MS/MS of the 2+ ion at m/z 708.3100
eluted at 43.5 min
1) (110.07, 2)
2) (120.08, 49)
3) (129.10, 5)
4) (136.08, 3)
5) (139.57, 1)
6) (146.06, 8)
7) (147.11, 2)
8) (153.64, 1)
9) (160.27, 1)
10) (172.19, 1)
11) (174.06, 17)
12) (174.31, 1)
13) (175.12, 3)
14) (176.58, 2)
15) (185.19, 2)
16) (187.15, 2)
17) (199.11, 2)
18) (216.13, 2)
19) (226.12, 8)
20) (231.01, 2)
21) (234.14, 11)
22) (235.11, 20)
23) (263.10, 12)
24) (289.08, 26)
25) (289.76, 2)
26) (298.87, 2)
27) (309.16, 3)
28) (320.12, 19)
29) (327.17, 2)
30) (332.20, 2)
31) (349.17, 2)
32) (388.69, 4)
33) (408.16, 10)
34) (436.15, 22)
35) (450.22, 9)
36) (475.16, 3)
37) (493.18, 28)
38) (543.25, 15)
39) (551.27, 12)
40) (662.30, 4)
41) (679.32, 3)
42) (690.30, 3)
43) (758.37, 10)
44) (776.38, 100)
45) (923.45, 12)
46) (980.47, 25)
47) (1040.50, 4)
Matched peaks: {"y1 +K": 147.11, "y2 +S": 234.14, "y3 +D": 349.17, "y4 +T": 450.22, "y5 +T": 551.27, "y6 +Q": 679.32, "y7 +P": 776.38, "y7(2+)": 388.69, "y8 +F": 923.45, "y9 +G": 980.47, "b1 +(+42.01)-M": 174.06, "b2 +D": 289.08, "b3 +F": 436.15, "b4 +G": 493.18, "y1-18": 129.10, "y2-18": 216.13, "y6-17": 662.30, "y7-18": 758.37, "b4-18": 475.16, "a1": 146.06, "a3": 408.16, "int PQ": 226.12, "int DF-28": 235.11, "int DF": 263.10, "int PQT-18": 309.16, "int DFG": 320.12, "int PQT": 327.17, "Imm-F": 120.08}
Candidates, best first:
1. (+42.01)-MDFGFPQTTDSK (very high)
Calculated monoisotopic mass: 1414.6075 Da
Cleavages seen: 11 of 11
From protein: AP-1 complex subunit mu-2 (AP1M2, Q9Y6Q5)
Protein positions: 118-129
Species: Homo sapiens
Precursor neutral mass: 1414.605 Da

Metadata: The analysed material came from Homo sapiens. Acquired with HCD fragmentation.